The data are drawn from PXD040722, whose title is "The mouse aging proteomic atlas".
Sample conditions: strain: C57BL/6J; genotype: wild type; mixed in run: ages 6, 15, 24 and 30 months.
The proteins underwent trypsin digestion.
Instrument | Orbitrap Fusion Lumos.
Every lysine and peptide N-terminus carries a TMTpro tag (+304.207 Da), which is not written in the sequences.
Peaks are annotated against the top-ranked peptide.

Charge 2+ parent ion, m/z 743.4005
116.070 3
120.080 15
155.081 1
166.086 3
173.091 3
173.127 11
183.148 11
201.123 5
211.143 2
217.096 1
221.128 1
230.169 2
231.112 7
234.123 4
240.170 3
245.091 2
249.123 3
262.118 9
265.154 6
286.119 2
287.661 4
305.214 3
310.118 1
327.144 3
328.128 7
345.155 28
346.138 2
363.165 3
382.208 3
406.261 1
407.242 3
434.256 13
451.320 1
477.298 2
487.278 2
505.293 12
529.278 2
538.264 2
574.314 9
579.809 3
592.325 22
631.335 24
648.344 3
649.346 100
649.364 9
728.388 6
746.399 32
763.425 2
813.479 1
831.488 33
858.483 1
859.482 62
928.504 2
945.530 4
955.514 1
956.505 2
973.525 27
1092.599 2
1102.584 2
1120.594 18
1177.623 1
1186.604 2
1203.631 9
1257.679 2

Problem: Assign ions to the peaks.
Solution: 649.346 = b4, 859.482 = b6, 831.488 = a6, 746.399 = b5, 345.155 = int. NFT-H2O, 973.525 = b7, 631.335 = b4-H2O, 592.325 = b3, 1120.594 = b8, 120.080 = immonium F, 434.256 = b1, 505.293 = b2, 183.148 = int. PI-CO, 173.127 = int. TV-CO, 574.314 = b3-H2O, 1203.631 = b9-H2O, 262.118 = int. NF, 231.112 = int. FT-H2O, 265.154 = y2, 728.388 = b5-H2O, 201.123 = int. TV, 945.530 = a7, 234.123 = int. NF-CO, 249.123 = int. FT, 382.208 = int. GPIN, 305.214 = intact tag, 166.086 = y1, 363.165 = int. NFT, 211.143 = int. PI, 1092.599 = a8, 487.278 = b2-H2O, 1102.584 = b8-H2O, 956.505 = b7-NH3, 477.298 = a2, 155.081 = int. GP, 221.128 = int. FT-CO, 406.261 = a1, 955.514 = b7-H2O

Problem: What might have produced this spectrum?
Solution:
#1 EASGPINFTVF, 99%

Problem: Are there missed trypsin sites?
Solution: There are none.

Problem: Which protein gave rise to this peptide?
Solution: Myosin regulatory light chain 11 (Myl11, P97457), residues 73 to 83; the same sequence is also encoded elsewhere (other genes: 1).